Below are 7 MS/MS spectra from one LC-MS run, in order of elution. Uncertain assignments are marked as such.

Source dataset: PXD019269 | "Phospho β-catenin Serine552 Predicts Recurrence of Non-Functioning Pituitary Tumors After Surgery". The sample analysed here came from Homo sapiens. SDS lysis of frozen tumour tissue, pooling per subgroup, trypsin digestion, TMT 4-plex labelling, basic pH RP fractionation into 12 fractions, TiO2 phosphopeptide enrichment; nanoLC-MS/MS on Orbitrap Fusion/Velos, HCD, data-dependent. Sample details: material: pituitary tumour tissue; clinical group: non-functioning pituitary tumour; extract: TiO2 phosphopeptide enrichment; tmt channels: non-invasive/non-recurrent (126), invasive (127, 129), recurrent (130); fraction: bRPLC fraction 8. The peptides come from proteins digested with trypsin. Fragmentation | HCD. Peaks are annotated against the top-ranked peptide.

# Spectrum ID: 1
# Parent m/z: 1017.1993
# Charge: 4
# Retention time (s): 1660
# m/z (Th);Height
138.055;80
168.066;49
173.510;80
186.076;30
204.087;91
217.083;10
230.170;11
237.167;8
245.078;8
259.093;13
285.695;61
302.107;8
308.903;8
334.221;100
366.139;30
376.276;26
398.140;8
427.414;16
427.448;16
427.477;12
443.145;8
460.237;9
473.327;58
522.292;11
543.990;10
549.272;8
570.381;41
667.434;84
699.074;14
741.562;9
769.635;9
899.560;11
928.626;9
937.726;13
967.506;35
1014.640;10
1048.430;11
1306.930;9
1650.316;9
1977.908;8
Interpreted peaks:
ion	m/z
y1 +K[+229.1629]	376.276
y2 +P	473.327
y2²⁺	237.167
y3 +P	570.381
y3²⁺	285.695
y4 +P	667.434
y4²⁺	334.221
b5²⁺	522.292
b10³⁺	549.272
cleaved tag	230.170
Ranking:
  [+229.1629]-K[+229.1629]EPDDSRDEDEDEDESSEEDSEDEEPPPK[+229.1629] [possible, 60%]

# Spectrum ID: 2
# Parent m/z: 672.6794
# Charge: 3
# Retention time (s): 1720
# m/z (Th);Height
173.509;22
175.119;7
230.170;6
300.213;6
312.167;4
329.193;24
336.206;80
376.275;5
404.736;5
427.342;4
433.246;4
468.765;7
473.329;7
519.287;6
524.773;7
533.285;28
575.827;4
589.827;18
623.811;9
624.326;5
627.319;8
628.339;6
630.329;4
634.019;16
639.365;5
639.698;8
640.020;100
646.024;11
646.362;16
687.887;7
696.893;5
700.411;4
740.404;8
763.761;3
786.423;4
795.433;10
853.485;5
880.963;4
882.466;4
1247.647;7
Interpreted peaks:
ion	m/z
y1 +R	175.119
y3 +PG	329.193
b4²⁺	336.206
b5²⁺ +H	404.736
b6²⁺ +G	433.246
b7²⁺ +A	468.765
b8²⁺ +E	533.285
b9²⁺ +I	589.827
b11²⁺ +IT	696.893
y3-NH3	312.167
y6-H3PO4	627.319
y7-H3PO4	740.404
y8-H3PO4	853.485
y12-H3PO4	1247.647
y12-H3PO4²⁺	624.326
b8-NH3²⁺	524.773
b11-H2O²⁺	687.887
b13-H3PO4²⁺	795.433
prec-H3PO4³⁺	640.020
cleaved tag	230.170
Ranking:
  [+229.1629]-ARVDHGAEIITQS[+79.9663]PGR [probable, 95%]
  [+229.1629]-ARVDHGAEIIT[+79.9663]QSPGR [unlikely, 5%]
Monoisotopic mass: 2015.0152 Da
Precursor mass error: +0.6 ppm
Protein match: Microtubule-associated protein 2 (MAP2, P11137)

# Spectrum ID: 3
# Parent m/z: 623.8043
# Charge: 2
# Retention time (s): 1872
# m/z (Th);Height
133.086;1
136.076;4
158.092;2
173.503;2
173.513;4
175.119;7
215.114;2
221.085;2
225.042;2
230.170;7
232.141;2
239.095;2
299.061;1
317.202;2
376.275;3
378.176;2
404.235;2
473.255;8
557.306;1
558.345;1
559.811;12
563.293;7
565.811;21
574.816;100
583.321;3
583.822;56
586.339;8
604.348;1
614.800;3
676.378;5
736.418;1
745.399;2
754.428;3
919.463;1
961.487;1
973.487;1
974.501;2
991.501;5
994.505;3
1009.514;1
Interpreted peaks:
ion	m/z
y1 +R	175.119
y2 +G	232.141
y5 +PAY	563.293
y6 +L	676.378
b1 +[+229.1629]-S	317.202
b2 +S	404.235
y1-NH3	158.092
y2-NH3	215.114
y3-NH3	378.176
y7-H3PO4	745.399
b3-H3PO4	473.255
b4-H3PO4	586.339
b6-H3PO4	754.428
prec-H3PO4²⁺	574.816
prec-H2O²⁺	614.800
imm. Y	136.076
cleaved tag	230.170
Ranking:
  [+229.1629]-SSS[+79.9663]LPAYGR [confident, 98%]
Monoisotopic mass: 1245.5958 Da
Precursor mass error: -1.4 ppm
Protein match: Dematin (DMTN, Q08495)

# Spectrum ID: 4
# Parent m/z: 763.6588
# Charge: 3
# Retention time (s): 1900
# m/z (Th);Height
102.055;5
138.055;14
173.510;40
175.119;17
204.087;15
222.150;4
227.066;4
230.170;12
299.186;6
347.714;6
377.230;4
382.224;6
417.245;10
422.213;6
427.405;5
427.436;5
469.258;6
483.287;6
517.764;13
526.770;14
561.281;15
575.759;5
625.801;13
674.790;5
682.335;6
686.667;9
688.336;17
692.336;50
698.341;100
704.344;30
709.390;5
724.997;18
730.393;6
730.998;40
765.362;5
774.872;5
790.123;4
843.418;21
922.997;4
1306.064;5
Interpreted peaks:
ion	m/z
y1 +R	175.119
y3 +LE	417.245
y7	843.418
y7²⁺	422.213
b2²⁺ +[+229.1629]-GR	222.150
b4²⁺ +GP	299.186
b5²⁺ +P	347.714
b9²⁺	575.759
b3-NH3	483.287
b6-H3PO4²⁺	382.224
b8-H3PO4²⁺	469.258
b9-H3PO4²⁺	526.770
b11-H3PO4²⁺	674.790
prec-H3PO4³⁺	730.998
imm. E	102.055
cleaved tag	230.170
Ranking:
  [+229.1629]-GRGPPS[+79.9663]SSDS[+79.9663]EPEAELER [probable, 85%]
  [+229.1629]-GRGPPSSS[+79.9663]DS[+79.9663]EPEAELER [unlikely, 10%]
  [+229.1629]-GRGPPSS[+79.9663]SDS[+79.9663]EPEAELER [unlikely, 5%]
Monoisotopic mass: 2287.9562 Da
Precursor mass error: -0.7 ppm
Protein match: Hepatoma-derived growth factor-related protein 2 (HDGFL2, Q7Z4V5)

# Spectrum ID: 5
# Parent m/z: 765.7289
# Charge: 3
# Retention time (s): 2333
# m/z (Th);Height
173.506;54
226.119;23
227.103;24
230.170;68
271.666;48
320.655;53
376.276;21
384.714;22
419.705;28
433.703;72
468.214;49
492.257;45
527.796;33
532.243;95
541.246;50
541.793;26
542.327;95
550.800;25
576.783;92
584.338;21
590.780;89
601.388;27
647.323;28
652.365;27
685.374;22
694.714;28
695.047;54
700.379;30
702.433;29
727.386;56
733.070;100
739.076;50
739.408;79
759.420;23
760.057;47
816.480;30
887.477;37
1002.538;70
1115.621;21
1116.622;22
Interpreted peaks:
ion	m/z
y3 +K[+229.1629]QP	601.388
y4 +T	702.433
y5 +N	816.480
y7 +GE	1002.538
y8 +I	1115.621
b3²⁺ +[+229.1629]-SRS[+79.9663]	320.655
b5²⁺ +PE	433.703
b7²⁺ +SQ	541.246
b8²⁺ +V	590.780
b9²⁺ +I	647.323
y2-H2O	226.119
y2-NH3	227.103
b3-H3PO4	542.327
b3-H3PO4²⁺	271.666
b5-H3PO4²⁺	384.714
b6-H2O²⁺	468.214
b7-H3PO4²⁺	492.257
b7-H2O²⁺	532.243
b8-H3PO4²⁺	541.793
prec-H3PO4³⁺	733.070
prec-NH3³⁺	760.057
cleaved tag	230.170
y8 M+1	1116.622
Ranking:
  [+229.1629]-SRS[+79.9663]PESQVIGENTK[+229.1629]QP [probable, 90%]
  [+229.1629]-S[+79.9663]RSPESQVIGENTK[+229.1629]QP [unlikely, 10%]
Monoisotopic mass: 2294.1673 Da
Precursor mass error: -1.1 ppm
Protein match: Isoform 2 of Zinc finger Ran-binding domain-containing protein 2 (ZRANB2, O95218-2)

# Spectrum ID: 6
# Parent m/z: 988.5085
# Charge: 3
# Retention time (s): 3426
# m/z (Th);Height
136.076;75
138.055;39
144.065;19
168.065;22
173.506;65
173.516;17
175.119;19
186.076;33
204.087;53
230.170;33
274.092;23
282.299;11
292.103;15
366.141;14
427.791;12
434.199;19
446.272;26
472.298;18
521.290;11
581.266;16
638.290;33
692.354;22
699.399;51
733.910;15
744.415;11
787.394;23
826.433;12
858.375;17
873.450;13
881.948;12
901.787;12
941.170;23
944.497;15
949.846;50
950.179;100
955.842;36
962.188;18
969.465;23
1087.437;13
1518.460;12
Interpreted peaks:
ion	m/z
y1 +R	175.119
y4 +SLA	446.272
y7 +PED	787.394
y11²⁺	699.399
y14²⁺ +PTS[+79.9663]	881.948
b2 +[+229.1629]-EL	472.298
b6	744.415
b7 +E	873.450
b8 +A	944.497
y12-H3PO4²⁺	733.910
prec-H3PO4³⁺	955.842
cleaved tag	230.170
Ranking:
  [+229.1629]-ELSGGAEAGTVPTS[+79.9663]PGK[+229.1629]VPEDSLAR [probable, 90%]
Monoisotopic mass: 2962.5054 Da
Precursor mass error: -0.6 ppm

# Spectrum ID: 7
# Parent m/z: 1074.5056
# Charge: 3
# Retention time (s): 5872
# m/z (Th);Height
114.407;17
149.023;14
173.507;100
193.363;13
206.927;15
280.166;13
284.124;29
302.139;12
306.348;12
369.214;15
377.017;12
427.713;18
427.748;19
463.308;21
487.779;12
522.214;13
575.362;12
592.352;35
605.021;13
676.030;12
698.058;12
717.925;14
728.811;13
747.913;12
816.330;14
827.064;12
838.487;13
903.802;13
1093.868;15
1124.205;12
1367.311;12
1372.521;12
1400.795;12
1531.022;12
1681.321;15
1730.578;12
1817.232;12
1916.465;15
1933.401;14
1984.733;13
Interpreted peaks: none
Ranking: unidentified